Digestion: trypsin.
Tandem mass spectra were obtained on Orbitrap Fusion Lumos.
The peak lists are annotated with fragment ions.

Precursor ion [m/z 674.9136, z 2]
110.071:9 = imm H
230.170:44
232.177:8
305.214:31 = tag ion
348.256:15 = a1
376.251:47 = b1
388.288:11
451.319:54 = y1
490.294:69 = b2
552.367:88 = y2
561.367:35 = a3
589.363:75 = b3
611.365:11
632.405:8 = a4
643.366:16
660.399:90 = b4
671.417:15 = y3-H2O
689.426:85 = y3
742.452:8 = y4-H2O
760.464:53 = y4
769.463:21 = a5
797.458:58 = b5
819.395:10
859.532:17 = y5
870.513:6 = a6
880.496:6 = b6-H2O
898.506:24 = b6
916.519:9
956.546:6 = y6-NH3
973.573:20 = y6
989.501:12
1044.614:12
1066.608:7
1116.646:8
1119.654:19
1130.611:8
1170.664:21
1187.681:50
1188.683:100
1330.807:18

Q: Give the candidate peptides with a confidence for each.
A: [TMTpro]-ANVAHTK[TMTpro], probability 0.99

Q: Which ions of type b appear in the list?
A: b1, b2, b3, b4, b5 and b6.

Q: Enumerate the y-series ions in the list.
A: y1, y2, y3, y4, y5 and y6.

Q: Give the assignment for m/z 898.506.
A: m/z 898.506 represents b6, namely the first 6 residues (ANVAHT), charge 1+.

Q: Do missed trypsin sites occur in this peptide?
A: None were missed.